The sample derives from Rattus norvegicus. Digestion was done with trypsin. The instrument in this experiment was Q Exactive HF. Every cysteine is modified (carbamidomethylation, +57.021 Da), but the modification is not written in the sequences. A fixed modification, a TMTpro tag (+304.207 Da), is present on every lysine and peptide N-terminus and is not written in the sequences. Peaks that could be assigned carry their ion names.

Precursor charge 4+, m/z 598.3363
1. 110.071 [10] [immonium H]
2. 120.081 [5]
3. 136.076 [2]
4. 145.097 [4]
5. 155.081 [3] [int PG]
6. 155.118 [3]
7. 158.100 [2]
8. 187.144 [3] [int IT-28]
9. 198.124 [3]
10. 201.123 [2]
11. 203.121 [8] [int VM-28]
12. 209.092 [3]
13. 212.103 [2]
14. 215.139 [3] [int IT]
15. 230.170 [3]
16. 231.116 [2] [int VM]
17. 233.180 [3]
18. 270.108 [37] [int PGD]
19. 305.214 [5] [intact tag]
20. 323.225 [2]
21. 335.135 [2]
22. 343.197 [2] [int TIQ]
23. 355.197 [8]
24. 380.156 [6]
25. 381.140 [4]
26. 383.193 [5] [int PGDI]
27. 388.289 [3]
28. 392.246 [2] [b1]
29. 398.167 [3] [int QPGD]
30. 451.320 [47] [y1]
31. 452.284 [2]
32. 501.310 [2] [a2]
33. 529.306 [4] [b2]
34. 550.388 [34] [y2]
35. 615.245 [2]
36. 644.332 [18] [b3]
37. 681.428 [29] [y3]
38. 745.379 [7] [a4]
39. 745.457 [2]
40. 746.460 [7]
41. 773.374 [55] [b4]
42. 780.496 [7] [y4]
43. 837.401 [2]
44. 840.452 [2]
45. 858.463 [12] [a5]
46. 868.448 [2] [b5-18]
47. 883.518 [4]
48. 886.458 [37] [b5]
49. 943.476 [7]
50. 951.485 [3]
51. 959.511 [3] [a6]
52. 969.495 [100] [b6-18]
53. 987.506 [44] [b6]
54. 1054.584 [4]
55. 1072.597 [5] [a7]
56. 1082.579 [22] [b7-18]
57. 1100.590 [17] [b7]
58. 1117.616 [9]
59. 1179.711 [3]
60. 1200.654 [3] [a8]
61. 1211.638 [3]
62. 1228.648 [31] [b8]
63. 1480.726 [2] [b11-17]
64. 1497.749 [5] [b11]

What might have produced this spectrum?
SHDEITIQPGDIVMVK (prob. 0.99)